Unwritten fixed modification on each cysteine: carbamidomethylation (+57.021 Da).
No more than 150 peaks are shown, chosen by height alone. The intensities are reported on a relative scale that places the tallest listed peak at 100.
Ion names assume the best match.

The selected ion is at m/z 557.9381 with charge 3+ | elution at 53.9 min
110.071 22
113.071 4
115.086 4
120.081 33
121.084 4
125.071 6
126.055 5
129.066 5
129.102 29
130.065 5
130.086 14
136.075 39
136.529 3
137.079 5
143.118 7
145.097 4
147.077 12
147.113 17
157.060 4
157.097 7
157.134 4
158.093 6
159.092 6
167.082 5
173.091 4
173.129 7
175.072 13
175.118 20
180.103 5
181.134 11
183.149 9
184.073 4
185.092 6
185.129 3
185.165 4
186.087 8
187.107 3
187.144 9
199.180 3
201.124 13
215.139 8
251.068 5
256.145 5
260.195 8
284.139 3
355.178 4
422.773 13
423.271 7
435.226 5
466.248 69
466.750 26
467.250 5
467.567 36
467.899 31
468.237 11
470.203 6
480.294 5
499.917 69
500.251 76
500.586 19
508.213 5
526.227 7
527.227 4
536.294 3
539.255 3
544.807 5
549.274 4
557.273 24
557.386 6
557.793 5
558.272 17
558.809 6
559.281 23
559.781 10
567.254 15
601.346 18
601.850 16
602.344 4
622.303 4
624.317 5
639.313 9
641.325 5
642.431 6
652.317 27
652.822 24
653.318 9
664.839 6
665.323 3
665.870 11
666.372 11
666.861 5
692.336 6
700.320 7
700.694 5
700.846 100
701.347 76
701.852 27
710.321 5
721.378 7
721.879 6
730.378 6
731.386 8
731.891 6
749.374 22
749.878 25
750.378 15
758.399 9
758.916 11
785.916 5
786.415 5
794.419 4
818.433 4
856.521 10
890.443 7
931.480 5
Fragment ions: 175.118 y1 +R, 435.226 y3 +PY, 931.480 y7, 466.248 y7 2+, 652.317 y10 2+ +WAD, 700.846 y11 2+ +P, 467.567 y11 3+, 749.374 y12 2+ +P, 499.917 y12 3+, 175.072 b2 +SS, 158.093 y1-NH3, 692.336 y11-NH3 2+, 157.060 b2-H2O, 147.077 a2, 355.178 int PWA, 470.203 int PWAD, 567.254 int PPWAD, 136.075 imm Y, 159.092 imm W, 137.079 imm Y isotope, 466.750 y7 2+ isotope, 467.250 y7 2+ 2nd isotope, 467.899 y11 3+ isotope, 468.237 y11 3+ 2nd isotope, 500.251 y12 3+ isotope, 500.586 y12 3+ 2nd isotope, 652.822 y10 2+ isotope, 653.318 y10 2+ 2nd isotope, 701.347 y11 2+ isotope, 701.852 y11 2+ 2nd isotope, 749.878 y12 2+ isotope, 750.378 y12 2+ 2nd isotope
Possible identities:
1. SSPPWADWGPRPYR [90%]
PTMs: none
Chemical formula: C78H106N22O20
Calculated mass: 1670.7954 Da
Precursor mass error: -1.7 ppm
Explained intensity: 55%
Cleavages seen: 6 of 13
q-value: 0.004
Protein's organism: Mus musculus

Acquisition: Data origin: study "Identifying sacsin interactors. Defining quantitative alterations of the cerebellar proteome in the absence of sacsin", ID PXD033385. The study's record names Homo sapiens and Mus musculus. Experimental condition: strain: C57BL/6; material: cerebellum; genotype: Sacs knockout; extract: whole tissue lysate (8 M urea); method: Orbitrap Exploris 480. The digestion used trypsin. Frag. method: HCD.